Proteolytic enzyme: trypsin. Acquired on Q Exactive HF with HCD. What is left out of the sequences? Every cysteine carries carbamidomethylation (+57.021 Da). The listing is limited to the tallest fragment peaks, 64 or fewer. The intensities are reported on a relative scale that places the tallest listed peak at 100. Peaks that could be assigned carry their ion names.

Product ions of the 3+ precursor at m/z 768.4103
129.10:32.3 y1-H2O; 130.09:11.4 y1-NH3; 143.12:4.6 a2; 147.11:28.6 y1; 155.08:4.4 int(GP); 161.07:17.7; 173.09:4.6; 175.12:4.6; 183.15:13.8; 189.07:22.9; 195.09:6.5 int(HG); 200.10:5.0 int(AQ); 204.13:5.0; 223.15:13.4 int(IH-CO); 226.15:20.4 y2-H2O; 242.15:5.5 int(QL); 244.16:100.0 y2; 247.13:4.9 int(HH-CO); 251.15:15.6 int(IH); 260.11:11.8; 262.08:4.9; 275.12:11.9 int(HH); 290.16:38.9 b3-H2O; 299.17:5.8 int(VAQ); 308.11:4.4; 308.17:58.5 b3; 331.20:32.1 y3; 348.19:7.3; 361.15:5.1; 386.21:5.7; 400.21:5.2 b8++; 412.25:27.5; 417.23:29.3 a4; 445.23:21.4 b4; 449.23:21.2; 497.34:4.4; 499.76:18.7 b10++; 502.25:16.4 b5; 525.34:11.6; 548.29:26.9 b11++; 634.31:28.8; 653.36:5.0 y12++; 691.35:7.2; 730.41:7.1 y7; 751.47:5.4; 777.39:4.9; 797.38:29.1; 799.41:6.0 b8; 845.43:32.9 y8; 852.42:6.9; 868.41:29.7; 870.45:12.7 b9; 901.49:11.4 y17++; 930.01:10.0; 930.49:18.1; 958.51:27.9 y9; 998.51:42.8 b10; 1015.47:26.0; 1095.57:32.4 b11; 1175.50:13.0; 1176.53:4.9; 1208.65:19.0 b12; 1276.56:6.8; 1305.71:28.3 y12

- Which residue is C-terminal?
  Lysine (K).

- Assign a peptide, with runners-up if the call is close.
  {"GIHHGPTVAQPIHLDSAQLSPK": "firm, 99%"}